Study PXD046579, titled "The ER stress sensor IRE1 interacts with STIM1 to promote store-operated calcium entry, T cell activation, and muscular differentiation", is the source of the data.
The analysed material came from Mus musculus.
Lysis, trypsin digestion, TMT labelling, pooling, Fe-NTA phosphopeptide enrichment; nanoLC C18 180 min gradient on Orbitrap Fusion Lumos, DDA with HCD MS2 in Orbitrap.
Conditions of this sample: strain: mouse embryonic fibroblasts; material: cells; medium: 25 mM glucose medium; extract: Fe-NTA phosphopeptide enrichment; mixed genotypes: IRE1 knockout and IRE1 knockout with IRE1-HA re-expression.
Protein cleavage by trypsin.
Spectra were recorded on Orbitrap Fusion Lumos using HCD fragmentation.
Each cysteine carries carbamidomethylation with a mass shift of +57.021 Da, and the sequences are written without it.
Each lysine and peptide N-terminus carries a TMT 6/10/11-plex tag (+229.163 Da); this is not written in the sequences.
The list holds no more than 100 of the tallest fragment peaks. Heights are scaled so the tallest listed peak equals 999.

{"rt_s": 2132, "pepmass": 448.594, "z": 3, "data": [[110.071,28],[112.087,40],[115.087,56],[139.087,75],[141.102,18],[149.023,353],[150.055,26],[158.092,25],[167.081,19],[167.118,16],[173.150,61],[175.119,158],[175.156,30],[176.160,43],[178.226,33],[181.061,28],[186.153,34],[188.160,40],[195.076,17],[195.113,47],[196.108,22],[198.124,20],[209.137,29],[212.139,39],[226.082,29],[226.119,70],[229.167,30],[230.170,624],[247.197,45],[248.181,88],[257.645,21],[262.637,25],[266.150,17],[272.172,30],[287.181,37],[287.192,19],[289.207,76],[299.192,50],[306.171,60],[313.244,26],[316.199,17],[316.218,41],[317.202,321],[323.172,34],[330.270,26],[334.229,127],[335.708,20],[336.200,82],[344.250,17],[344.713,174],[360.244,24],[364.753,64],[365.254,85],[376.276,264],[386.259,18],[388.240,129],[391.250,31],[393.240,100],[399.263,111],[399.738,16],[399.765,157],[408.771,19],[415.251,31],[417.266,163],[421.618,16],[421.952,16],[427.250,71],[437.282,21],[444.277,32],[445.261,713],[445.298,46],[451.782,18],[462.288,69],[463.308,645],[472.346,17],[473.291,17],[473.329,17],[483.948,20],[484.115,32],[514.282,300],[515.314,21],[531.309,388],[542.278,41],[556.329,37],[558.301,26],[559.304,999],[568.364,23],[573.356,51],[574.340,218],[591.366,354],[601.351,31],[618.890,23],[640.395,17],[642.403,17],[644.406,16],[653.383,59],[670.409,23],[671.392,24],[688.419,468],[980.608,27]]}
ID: SQNPPQSK (prob. 0.99)
Mods: only the fixed ones | Elemental formula: C52[13C]8H100N14[15N]2O18 | Calculated mass: 1342.7611 Da | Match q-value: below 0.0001 | Stretches of unproven order: none
Peaks accounted for:
559.304: b3
445.261: b2
463.308: y2
230.170: whole tag
688.419: y4
531.309: a3
591.366: y3
317.202: b1
376.276: y1
574.340: y3-17
344.713: y4^2+
417.266: a2
393.240: y5^2+
336.200: y4-17^2+
289.207: a1
427.250: b2-18
226.119: int PQ
573.356: y3-18
195.113: int PP
445.298: y2-18
542.278: b3-17
287.181: y3-18^2+
323.172: int PPQ
671.392: y4-17
670.409: y4-18
198.124: int PQ-28
335.708: y4-18^2+
167.118: int PP-28